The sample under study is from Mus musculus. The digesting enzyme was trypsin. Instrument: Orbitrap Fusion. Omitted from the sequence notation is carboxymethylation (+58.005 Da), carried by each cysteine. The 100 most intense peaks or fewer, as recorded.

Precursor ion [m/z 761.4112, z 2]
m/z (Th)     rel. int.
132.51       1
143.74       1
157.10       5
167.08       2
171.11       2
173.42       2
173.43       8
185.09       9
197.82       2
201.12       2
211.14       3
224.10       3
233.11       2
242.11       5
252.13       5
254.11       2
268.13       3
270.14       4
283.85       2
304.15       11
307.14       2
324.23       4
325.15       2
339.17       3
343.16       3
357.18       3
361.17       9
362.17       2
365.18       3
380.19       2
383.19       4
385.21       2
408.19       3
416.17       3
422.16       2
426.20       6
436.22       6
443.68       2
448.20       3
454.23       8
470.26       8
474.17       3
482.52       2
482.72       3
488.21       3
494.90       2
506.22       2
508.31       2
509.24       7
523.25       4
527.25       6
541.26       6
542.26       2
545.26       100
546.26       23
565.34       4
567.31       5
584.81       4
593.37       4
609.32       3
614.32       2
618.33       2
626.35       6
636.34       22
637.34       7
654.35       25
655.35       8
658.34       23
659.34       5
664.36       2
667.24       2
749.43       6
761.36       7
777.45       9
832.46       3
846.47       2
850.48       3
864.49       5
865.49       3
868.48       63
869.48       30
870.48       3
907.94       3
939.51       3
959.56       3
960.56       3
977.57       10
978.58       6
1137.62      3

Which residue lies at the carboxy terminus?
T = threonine.

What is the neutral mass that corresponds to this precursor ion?
A neutral mass of 1520.808 Da follows from (m/z − 1.00728) × 2.

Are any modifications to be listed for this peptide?
No modification to report.

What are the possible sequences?
LSPSPTAPILPSGPST
Est. probability: 0.99
Could also be: none

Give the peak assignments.
157.10 [int. SP-CO]; 185.09 [int. SP]; 201.12 [b2]; 211.14 [int. PI]; 224.10 [int. PSG-H2O]; 242.11 [int. PSG]; 252.13 [int. PTA-H2O]; 270.14 [int. PTA]; 304.15 [y3]; 324.23 [int. PIL]; 339.17 [int. PSGP]; 343.16 [y4-H2O]; 357.18 [int. SPTA]; 361.17 [y4]; 362.17 [y4 13C]; 385.21 [b4]; 426.20 [int. PSGPS]; 448.20 [y5]; 454.23 [int. PSPTA]; 508.31 [int. PILPS]; 527.25 [y6-H2O]; 545.26 [y6]; 546.26 [y6 13C]; 565.34 [int. PILPSG]; 593.37 [int. PTAPIL]; 626.35 [a7]; 636.34 [b7-H2O]; 637.34 [b7-H2O 13C]; 654.35 [b7]; 655.35 [b7 13C]; 658.34 [y7]; 659.34 [y7 13C]; 846.47 [b9-H2O]; 864.49 [b9]; 865.49 [b9 13C]; 868.48 [y9]; 869.48 [y9 13C]; 870.48 [y9 13C2]; 939.51 [y10]; 959.56 [b10-H2O]; 960.56 [b10-H2O 13C]; 977.57 [b10]; 978.58 [b10 13C]; 1137.62 [y12]

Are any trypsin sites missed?
Missed sites: 0.